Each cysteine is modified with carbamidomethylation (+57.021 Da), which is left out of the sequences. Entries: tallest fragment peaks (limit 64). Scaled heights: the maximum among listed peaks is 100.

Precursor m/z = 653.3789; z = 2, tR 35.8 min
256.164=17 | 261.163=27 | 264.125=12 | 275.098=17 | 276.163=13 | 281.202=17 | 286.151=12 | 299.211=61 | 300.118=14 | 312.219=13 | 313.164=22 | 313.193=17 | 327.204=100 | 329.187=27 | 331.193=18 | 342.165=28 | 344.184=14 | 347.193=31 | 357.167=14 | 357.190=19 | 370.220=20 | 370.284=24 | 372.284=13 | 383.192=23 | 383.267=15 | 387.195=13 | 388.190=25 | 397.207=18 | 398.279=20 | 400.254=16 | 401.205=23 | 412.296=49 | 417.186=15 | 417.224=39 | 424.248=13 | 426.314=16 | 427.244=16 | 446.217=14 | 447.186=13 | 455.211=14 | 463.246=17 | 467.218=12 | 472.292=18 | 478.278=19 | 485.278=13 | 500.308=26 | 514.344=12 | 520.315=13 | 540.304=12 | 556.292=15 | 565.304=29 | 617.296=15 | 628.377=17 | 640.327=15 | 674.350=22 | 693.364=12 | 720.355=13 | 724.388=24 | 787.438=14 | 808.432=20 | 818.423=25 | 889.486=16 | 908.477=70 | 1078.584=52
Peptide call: VKAVTEIFAEAK - very strong, 99%
Chemical formula: C60H100N14O18
Precursor error: +7.1 ppm
Bond coverage: 6 of 11
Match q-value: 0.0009
Order not fixed by the main ion series: V1-K2, T5-E6, F8-A9, E10-K12
Explained peaks:
256.164=17 = none | 261.163=27 = none | 264.125=12 = none | 275.098=17 = none | 276.163=13 = none | 281.202=17 = b3-H2O | 286.151=12 = none | 299.211=61 = b3 | 300.118=14 = none | 312.219=13 = none | 313.164=22 = none | 313.193=17 = none | 327.204=100 = none | 329.187=27 = y3-H2O | 331.193=18 = none | 342.165=28 = none | 344.184=14 = int. TEI | 347.193=31 = y3 | 357.167=14 = none | 357.190=19 = none | 370.220=20 = none | 370.284=24 = a4 | 372.284=13 = none | 383.192=23 = none | 383.267=15 = none | 387.195=13 = none | 388.190=25 = none | 397.207=18 = none | 398.279=20 = b4 | 400.254=16 = none | 401.205=23 = y4-NH3 | 412.296=49 = none | 417.186=15 = none | 417.224=39 = none | 424.248=13 = none | 426.314=16 = none | 427.244=16 = none | 446.217=14 = none | 447.186=13 = none | 455.211=14 = none | 463.246=17 = none | 467.218=12 = none | 472.292=18 = none | 478.278=19 = none | 485.278=13 = none | 500.308=26 = none | 514.344=12 = none | 520.315=13 = none | 540.304=12 = none | 556.292=15 = none | 565.304=29 = y5 | 617.296=15 = none | 628.377=17 = b6 | 640.327=15 = none | 674.350=22 = none | 693.364=12 = none | 720.355=13 = none | 724.388=24 = none | 787.438=14 = none | 808.432=20 = none | 818.423=25 = none | 889.486=16 = none | 908.477=70 = y8 | 1078.584=52 = y10

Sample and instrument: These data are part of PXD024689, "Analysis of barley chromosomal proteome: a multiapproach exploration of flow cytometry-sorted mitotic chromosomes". Sample organism: Hordeum vulgare. The protease used was trypsin. The instrument was maXis.